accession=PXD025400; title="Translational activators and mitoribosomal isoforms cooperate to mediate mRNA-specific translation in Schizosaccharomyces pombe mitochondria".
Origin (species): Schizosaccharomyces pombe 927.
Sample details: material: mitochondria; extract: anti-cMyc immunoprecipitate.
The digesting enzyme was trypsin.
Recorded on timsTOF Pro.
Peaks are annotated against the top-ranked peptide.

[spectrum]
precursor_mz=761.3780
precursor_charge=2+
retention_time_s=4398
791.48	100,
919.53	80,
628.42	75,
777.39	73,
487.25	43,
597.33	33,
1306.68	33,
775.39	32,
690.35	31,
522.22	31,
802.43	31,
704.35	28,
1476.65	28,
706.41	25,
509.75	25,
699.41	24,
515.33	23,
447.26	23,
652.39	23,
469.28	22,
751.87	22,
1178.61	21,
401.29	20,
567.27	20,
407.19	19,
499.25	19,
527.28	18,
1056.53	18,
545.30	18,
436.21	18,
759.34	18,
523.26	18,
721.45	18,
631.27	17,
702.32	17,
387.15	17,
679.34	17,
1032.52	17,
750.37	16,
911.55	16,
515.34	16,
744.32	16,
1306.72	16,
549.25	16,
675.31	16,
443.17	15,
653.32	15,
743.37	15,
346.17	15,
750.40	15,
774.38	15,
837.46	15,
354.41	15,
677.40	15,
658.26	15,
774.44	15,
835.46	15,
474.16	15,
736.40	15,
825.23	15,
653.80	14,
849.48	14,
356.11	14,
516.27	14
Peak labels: 387.15 int. EEQ | 401.29 y(3) | 515.33 y(4) | 516.27 y(8)-NH3++ | 628.42 y(5) | 704.35 y(11)++ | 774.44 y(6)-NH3 | 791.48 y(6) | 919.53 y(7) | 1306.68 y(10)
Call: NTEEEQYLNLIR (secure, 99%)
Formula: C65H104N18O24; Calculated monoisotopic mass: 1520.7471 Da; Intensity explained: 27%; Organism: Schizosaccharomyces pombe; Precursor neutral mass: 1520.741 Da; Residues whose order the peaks leave open: L10-R12